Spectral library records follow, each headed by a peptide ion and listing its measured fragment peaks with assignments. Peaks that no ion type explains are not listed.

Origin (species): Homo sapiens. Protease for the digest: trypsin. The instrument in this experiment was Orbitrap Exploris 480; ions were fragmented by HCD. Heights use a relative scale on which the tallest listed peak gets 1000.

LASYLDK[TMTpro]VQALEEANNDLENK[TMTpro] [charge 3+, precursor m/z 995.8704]
(1393.805,91) <b10>,(1322.759,163) <b9>,(1221.641,192) <y8>,(1194.706,195) <b8>,(1150.601,204) <y7>,(1133.577,98) <y7-NH3>
(1095.641,241) <b7>,(1036.558,230) <y6>,(922.513,323) <y5>,(807.486,397) <y4>,(775.464,137) <internal-DK[TMTpro]VQ>,(694.404,628) <y3>
(676.394,103) <y3-H2O>,(661.419,179) <internal-LDK[TMTpro]>,(647.403,150) <internal-DK[TMTpro]V>,(565.362,775) <y2>,(548.335,170) <y2-NH3>,(451.319,1000) <y1>
(305.214,649) <intact tag>,(299.171,106) <internal-VQA>,(272.160,139) <b3>,(254.150,94) <b3-H2O>,(185.128,199) <b2>,(157.133,113) <a2>
(136.075,502) <imm. Y>
Confidence in the match: secure, 99%

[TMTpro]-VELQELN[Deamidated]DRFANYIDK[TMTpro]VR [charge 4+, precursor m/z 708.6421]
(1246.637,54) <b8>,(1214.641,122) <y17++>,(1150.121,48) <y16++>,(1131.619,322) <b7>,(1063.538,103) <b15++>,(1016.596,73) <b6>
(908.483,123) <y12++>,(903.510,244) <b5>,(899.973,104) <y12-NH3++>,(868.457,81) <b12++ isotope>,(867.949,59) <b12++>,(853.462,54) <b16+++>
(850.971,374) <y11++>,(842.961,76) <y11-NH3++ isotope>,(842.458,49) <y11-NH3++>,(793.459,79) <y10++>,(774.467,113) <b4>,(767.083,50) <y16+++>
(715.905,119) <y9++ isotope>,(715.409,78) <y9++>,(706.489,82) <y3>,(646.408,216) <b3>,(643.687,109) <y13+++>,(641.876,77) <y8++>
(605.992,221) <y12+++>,(567.650,1000) <y11+++>,(533.324,268) <b2>,(529.308,163) <y10+++>,(404.282,239) <b1>,(376.287,58) <a1>
(353.748,227) <y3++>,(305.214,152) <intact tag>,(175.119,325) <y1>,(136.076,126) <imm. Y>,(120.081,195) <imm. F>
Confidence in the match: secure, 99%